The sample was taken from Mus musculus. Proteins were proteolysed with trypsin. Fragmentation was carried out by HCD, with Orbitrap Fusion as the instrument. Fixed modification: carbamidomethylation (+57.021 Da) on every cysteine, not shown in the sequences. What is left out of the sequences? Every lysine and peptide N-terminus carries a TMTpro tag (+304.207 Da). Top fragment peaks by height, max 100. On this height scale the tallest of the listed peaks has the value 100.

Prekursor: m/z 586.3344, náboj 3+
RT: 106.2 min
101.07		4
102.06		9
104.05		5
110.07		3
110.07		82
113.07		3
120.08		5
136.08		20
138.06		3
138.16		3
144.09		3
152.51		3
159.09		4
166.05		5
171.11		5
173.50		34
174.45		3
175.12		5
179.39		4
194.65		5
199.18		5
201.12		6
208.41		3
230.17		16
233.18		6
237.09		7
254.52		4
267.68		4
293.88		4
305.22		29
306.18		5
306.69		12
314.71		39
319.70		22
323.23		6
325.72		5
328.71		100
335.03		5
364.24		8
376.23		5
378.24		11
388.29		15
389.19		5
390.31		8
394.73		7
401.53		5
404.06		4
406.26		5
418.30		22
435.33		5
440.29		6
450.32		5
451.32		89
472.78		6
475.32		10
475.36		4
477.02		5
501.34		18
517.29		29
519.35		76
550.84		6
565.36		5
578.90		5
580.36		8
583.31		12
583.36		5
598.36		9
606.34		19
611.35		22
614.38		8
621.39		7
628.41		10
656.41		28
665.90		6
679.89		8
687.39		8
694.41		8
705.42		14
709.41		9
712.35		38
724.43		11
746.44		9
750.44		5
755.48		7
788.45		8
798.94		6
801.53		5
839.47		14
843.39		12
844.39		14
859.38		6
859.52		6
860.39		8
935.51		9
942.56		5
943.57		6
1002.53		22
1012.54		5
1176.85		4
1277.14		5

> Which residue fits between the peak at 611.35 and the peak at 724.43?
With a residue mass of 113.08, leucine or isoleucine (L/I) matches the gap of 113.08.

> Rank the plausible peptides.
LTHVYDLCK
Est. probability: 99%

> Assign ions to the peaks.
110.07 = immonium H, 136.08 = immonium Y, 305.22 = tag ion, 306.18 = y2++, 319.70 = b3-H2O++, 328.71 = b3++, 378.24 = b4++, 390.31 = a1, 418.30 = b1, 451.32 = y1, 501.34 = b2-H2O, 517.29 = b6++, 519.35 = b2, 611.35 = y2, 628.41 = a3, 656.41 = b3, 724.43 = y3, 755.48 = b4, 839.47 = y4, 1002.53 = y5

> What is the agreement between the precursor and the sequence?
Expected m/z 586.3352; deviation -1.4 ppm.